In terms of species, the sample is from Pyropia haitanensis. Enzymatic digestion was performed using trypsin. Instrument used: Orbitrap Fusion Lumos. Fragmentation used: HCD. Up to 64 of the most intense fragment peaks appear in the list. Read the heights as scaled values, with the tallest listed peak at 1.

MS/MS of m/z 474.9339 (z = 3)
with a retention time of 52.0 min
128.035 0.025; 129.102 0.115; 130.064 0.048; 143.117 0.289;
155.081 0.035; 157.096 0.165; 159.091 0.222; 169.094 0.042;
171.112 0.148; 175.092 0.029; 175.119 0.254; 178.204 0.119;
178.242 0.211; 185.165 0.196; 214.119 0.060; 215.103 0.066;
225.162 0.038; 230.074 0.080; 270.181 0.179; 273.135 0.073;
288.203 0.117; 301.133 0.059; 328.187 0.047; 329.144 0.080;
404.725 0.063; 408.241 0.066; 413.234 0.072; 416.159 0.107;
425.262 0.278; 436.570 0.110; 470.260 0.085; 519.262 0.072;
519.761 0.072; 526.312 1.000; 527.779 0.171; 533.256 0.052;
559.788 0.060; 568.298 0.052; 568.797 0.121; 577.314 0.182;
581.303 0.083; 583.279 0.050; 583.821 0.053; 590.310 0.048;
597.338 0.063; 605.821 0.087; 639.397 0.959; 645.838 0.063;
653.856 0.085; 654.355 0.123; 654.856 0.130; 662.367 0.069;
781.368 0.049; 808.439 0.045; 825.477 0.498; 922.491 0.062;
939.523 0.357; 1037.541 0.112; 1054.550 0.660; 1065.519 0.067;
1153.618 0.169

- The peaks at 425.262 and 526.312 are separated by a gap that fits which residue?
  Peak-to-peak difference 101.050; matches threonine (T), residue mass 101.048.

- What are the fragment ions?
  {"y1 +R": 175.119, "y2 +I": 288.203, "y3 +H": 425.262, "y4 +T": 526.312, "y5 +L": 639.397, "y6 +W": 825.477, "y6(2+)": 413.234, "y7 +N": 939.523, "y7(2+)": 470.260, "y8 +D": 1054.550, "y8(2+)": 527.779, "y9 +V": 1153.618, "y9(2+)": 577.314, "y11(2+) +GL": 662.367, "b2 +VG": 157.096, "b3 +L": 270.181, "b10(2+)": 568.298, "y3-NH3": 408.241, "y6-NH3": 808.439, "y6-NH3(2+)": 404.725, "y7-NH3": 922.491, "y8-NH3(2+)": 519.262, "y9-NH3(2+)": 568.797, "y11-NH3(2+)": 653.856, "b6-NH3": 581.303, "b10-NH3(2+)": 559.788, "a2": 129.102, "int GL-CO": 143.117, "int GL": 171.112, "int VD": 215.103, "int NW-CO": 273.135, "int NW": 301.133, "int LVD": 328.187, "int DNW": 416.159, "immonium W": 159.091, "y8-NH3(2+) M+1": 519.761, "y11-NH3(2+) M+1": 654.355, "y11-NH3(2+) M+2": 654.856}

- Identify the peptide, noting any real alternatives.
  1) VGLVDNWLTHIR, probability 99%

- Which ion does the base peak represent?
  At m/z 526.312: y4, corresponding to the last 4 residues (THIR), charge 1+.